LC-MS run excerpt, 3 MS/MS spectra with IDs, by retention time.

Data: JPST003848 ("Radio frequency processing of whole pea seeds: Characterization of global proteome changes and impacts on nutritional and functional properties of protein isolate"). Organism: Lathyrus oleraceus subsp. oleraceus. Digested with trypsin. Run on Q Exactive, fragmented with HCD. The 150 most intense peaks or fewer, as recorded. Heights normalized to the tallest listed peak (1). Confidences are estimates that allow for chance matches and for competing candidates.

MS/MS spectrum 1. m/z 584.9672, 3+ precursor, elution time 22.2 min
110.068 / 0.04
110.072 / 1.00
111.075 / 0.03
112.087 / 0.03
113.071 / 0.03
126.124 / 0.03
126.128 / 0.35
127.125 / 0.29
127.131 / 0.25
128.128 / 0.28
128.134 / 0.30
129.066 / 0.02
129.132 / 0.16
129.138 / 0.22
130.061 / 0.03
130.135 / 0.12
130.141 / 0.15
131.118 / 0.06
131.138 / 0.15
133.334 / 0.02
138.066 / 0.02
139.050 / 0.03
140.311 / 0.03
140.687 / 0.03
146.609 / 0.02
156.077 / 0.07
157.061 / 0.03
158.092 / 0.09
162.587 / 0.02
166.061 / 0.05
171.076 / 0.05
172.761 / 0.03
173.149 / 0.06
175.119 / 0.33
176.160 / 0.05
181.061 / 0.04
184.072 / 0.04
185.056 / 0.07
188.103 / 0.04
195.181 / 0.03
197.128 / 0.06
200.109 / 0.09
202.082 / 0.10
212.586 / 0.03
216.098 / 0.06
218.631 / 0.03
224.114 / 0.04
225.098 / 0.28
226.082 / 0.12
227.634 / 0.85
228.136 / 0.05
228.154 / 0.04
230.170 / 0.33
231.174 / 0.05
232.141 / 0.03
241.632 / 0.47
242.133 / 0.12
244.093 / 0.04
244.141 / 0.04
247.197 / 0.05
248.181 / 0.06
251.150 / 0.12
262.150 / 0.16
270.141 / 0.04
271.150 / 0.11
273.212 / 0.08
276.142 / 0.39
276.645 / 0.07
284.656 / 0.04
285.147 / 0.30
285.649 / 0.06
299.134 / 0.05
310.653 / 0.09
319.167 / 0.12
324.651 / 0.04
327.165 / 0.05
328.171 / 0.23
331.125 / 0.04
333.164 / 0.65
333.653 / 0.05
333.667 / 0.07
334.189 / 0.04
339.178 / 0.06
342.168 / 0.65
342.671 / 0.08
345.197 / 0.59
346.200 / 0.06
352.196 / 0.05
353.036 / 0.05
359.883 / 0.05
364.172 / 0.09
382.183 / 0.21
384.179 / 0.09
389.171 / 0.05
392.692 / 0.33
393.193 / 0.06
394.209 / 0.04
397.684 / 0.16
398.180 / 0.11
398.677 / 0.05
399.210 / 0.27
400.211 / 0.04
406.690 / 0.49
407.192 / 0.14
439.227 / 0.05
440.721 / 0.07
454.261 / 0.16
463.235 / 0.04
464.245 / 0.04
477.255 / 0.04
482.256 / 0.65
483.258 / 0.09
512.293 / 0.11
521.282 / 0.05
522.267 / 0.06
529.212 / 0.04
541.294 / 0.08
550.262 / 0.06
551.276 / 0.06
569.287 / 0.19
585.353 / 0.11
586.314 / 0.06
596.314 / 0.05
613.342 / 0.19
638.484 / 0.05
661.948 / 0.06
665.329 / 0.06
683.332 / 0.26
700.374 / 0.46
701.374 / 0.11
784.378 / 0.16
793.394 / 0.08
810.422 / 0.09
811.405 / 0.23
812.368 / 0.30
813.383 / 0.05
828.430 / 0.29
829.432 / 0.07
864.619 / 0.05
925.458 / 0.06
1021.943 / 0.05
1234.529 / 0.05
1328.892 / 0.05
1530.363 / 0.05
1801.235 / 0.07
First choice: [TMT6plex]-DHSNELQSTLHSR
Reliability: secure, 99%
Peaks accounted for: 175.119 -> y1; 262.150 -> y2; 399.210 -> y3; 200.109 -> y3++; 512.293 -> y4; 613.342 -> y5; 700.374 -> y6; 828.430 -> y7; 345.197 -> b1; 482.256 -> b2; 241.632 -> b2++; 569.287 -> b3; 285.147 -> b3++; 683.332 -> b4; 342.168 -> b4++; 812.368 -> b5; 406.690 -> b5++; 925.458 -> b6; 463.235 -> b6++; 158.092 -> y1-NH3; 244.141 -> y2-H2O; 382.183 -> y3-NH3; 596.314 -> y5-NH3; 810.422 -> y7-H2O; 811.405 -> y7-NH3; 464.245 -> b2-H2O; 551.276 -> b3-H2O; 276.142 -> b3-H2O++; 333.164 -> b4-H2O++; 333.653 -> b4-NH3++; 397.684 -> b5-H2O++; 398.180 -> b5-NH3++; 454.261 -> a2; 541.294 -> a3; 784.378 -> a5; 184.072 -> internal SN-H2O; 188.103 -> internal QS-CO; 202.082 -> internal SN; 216.098 -> internal QS; 225.098 -> internal HS; 226.082 -> internal NE-H2O; 244.093 -> internal NE; 251.150 -> internal LH; 331.125 -> internal SNE; 334.189 -> internal TLH-H2O; 352.196 -> internal TLH; 439.227 -> internal STLH; 110.072 -> Imm-H; 112.087 -> Imm-R-NH3; 230.170 -> cleaved tag; 126.124 -> reporter ion; 126.128 -> reporter ion; 127.125 -> reporter ion; 127.131 -> reporter ion; 128.128 -> reporter ion; 128.134 -> reporter ion; 129.132 -> reporter ion; 129.138 -> reporter ion; 130.135 -> reporter ion; 130.141 -> reporter ion; 131.138 -> reporter ion; 111.075 -> Imm-H isotope; 231.174 -> cleaved tag isotope; 242.133 -> b2++ isotope; 276.645 -> b3-H2O++ isotope; 285.649 -> b3++ isotope; 333.667 -> b4-H2O++ isotope; 342.671 -> b4++ isotope; 346.200 -> b1 isotope; 400.211 -> y3 isotope; 407.192 -> b5++ isotope; 483.258 -> b2 isotope; 701.374 -> y6 isotope; 829.432 -> y7 isotope

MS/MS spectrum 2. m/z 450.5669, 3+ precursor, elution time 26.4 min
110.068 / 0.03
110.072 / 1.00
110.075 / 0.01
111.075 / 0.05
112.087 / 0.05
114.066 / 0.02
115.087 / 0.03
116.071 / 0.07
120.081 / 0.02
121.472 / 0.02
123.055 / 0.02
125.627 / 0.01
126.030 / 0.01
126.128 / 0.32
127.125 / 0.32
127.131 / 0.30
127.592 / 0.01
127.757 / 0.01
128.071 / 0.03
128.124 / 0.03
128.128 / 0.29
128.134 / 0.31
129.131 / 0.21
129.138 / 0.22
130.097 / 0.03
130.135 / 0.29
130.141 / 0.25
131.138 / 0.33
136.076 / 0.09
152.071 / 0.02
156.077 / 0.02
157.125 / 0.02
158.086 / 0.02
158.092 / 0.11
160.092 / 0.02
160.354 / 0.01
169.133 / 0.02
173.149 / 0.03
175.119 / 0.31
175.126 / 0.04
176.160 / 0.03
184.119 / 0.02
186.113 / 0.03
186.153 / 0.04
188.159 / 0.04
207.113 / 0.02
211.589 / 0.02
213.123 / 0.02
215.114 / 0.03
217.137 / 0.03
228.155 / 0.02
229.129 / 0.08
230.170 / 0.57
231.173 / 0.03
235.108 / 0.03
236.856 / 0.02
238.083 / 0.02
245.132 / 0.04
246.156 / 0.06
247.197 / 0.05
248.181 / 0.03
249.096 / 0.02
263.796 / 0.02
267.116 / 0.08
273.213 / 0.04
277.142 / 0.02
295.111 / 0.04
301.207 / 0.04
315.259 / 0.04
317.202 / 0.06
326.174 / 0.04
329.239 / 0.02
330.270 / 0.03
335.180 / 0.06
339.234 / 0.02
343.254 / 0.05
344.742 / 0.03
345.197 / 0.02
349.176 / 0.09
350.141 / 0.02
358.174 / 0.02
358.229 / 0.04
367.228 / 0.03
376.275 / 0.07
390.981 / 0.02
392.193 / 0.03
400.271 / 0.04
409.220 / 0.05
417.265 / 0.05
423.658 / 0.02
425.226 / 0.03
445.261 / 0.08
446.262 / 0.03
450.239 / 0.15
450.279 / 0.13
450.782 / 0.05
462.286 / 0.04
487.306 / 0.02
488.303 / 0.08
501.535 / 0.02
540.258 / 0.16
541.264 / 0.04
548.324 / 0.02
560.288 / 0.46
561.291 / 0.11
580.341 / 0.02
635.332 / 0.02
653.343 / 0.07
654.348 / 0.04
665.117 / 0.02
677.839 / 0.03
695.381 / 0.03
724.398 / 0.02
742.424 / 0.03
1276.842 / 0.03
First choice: [TMT6plex]-AGSDHIMYAR
Reliability: secure, 99%
Peaks accounted for: 175.119 -> y1; 246.156 -> y2; 409.220 -> y3; 540.258 -> y4; 653.343 -> y5; 301.207 -> b1; 358.229 -> b2; 445.261 -> b3; 560.288 -> b4; 349.176 -> b5++; 158.092 -> y1-NH3; 229.129 -> y2-NH3; 392.193 -> y3-NH3; 273.213 -> a1; 417.265 -> a3; 207.113 -> internal YA-CO; 217.137 -> internal IM-CO; 235.108 -> internal YA; 245.132 -> internal IM; 267.116 -> internal MY-CO; 295.111 -> internal MY; 110.072 -> Imm-H; 112.087 -> Imm-R-NH3; 136.076 -> Imm-Y; 230.170 -> cleaved tag; 126.128 -> reporter ion; 127.125 -> reporter ion; 127.131 -> reporter ion; 128.124 -> reporter ion; 128.128 -> reporter ion; 128.134 -> reporter ion; 129.131 -> reporter ion; 129.138 -> reporter ion; 130.135 -> reporter ion; 130.141 -> reporter ion; 131.138 -> reporter ion; 111.075 -> Imm-H isotope; 231.173 -> cleaved tag isotope; 446.262 -> b3 isotope; 541.264 -> y4 isotope; 561.291 -> b4 isotope; 654.348 -> y5 isotope

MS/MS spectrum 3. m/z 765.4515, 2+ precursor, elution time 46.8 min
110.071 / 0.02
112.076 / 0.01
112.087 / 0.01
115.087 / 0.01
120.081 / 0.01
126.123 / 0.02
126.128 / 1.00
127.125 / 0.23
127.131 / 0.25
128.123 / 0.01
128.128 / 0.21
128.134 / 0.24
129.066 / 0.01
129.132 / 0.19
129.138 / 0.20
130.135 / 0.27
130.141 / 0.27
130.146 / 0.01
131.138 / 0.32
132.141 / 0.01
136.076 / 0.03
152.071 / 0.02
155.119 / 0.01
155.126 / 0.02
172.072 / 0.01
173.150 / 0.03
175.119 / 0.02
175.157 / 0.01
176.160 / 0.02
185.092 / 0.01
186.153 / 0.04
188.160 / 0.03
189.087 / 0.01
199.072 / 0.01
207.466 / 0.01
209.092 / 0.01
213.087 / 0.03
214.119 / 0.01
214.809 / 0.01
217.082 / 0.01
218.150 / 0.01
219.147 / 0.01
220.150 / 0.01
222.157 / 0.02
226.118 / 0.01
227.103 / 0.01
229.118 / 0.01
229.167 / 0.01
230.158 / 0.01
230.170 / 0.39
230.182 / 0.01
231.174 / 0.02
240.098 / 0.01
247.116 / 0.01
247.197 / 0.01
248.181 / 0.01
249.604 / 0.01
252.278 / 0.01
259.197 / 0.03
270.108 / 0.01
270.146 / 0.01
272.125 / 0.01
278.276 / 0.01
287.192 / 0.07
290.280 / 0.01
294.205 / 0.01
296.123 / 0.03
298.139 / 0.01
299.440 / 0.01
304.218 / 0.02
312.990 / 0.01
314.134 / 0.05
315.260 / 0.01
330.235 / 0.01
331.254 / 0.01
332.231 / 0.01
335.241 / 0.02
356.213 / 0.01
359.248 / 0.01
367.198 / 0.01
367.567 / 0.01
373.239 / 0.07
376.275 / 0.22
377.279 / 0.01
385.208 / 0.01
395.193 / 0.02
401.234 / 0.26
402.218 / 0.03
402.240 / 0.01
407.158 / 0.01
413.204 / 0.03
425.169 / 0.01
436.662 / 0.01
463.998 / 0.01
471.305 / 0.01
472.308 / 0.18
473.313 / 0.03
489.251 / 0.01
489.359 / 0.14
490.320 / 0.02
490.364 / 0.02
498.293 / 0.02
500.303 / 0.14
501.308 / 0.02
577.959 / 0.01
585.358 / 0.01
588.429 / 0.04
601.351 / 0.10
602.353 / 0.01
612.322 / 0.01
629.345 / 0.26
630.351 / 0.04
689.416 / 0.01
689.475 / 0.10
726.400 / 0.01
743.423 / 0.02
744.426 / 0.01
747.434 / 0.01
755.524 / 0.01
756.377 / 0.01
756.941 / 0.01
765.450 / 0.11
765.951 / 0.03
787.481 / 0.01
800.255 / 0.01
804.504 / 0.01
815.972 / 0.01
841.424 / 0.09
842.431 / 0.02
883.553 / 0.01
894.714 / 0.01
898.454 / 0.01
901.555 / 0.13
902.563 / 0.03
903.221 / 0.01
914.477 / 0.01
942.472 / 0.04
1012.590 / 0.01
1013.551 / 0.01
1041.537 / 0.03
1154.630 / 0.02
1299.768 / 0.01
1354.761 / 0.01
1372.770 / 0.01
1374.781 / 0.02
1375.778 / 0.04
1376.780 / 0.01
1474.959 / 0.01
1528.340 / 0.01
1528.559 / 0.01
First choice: [TMT6plex]-GNVEPDTVLK[TMT6plex]
Reliability: secure, 99%
Peaks accounted for: 376.275 -> y1; 489.359 -> y2; 588.429 -> y3; 689.475 -> y4; 804.504 -> y5; 901.555 -> y6; 287.192 -> b1; 401.234 -> b2; 500.303 -> b3; 629.345 -> b4; 726.400 -> b5; 841.424 -> b6; 942.472 -> b7; 1041.537 -> b8; 1154.630 -> b9; 359.248 -> y1-NH3; 787.481 -> y5-NH3; 883.553 -> y6-H2O; 1012.590 -> y7-H2O; 612.322 -> b4-NH3; 259.197 -> a1; 373.239 -> a2; 472.308 -> a3; 601.351 -> a4; 914.477 -> a7; 1013.551 -> a8; 756.941 -> parent-NH3++; 765.450 -> parent++; 185.092 -> internal PD-CO; 189.087 -> internal DT-CO; 199.072 -> internal DT-H2O; 209.092 -> internal EP-H2O; 213.087 -> internal PD; 214.119 -> internal NV; 217.082 -> internal DT; 227.103 -> internal EP; 229.118 -> internal VE; 296.123 -> internal PDT-H2O; 314.134 -> internal PDT; 413.204 -> internal PDTV; 230.170 -> cleaved tag; 126.123 -> reporter ion; 126.128 -> reporter ion; 127.125 -> reporter ion; 127.131 -> reporter ion; 128.123 -> reporter ion; 128.128 -> reporter ion; 128.134 -> reporter ion; 129.132 -> reporter ion; 129.138 -> reporter ion; 130.135 -> reporter ion; 130.141 -> reporter ion; 130.146 -> reporter ion; 131.138 -> reporter ion; 132.141 -> reporter ion isotope; 231.174 -> cleaved tag isotope; 377.279 -> y1 isotope; 402.240 -> b2 isotope; 473.313 -> a3 isotope; 490.364 -> y2 isotope; 501.308 -> b3 isotope; 602.353 -> a4 isotope; 630.351 -> b4 isotope; 765.951 -> parent++ isotope; 842.431 -> b6 isotope; 902.563 -> y6 isotope